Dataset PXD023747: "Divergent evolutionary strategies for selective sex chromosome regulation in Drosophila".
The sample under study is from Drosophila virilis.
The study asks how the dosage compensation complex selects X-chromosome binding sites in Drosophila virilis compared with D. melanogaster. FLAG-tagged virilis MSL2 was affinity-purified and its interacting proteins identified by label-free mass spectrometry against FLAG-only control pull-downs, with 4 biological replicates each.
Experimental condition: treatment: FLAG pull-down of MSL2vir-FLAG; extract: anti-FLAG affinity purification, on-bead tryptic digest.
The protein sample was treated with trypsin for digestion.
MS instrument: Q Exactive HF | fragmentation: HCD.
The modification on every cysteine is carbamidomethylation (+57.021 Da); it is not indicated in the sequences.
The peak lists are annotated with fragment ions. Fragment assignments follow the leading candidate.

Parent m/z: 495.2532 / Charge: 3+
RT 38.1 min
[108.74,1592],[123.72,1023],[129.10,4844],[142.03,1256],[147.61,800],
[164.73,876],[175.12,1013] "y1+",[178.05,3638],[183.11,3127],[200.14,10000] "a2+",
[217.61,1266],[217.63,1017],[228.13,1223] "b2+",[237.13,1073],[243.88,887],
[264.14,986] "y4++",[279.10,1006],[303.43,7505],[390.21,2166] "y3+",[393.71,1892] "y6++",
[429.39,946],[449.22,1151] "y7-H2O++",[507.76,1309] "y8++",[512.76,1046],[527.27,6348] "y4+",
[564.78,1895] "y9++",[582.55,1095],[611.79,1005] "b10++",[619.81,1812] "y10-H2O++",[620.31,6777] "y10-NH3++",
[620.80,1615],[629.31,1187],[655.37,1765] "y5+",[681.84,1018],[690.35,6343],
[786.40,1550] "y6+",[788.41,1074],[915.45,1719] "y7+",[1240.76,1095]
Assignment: NLQNVEMKHQSR (prob. 99%)
Mods: none; Formula: C60H102N22O20S; Theoretical neutral mass: 1482.7361 Da; Mass error: +1.1 ppm; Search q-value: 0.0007; Species: Drosophila virilis; Observed mass: 1482.738 Da; Order not fixed by the main ion series: N1-L2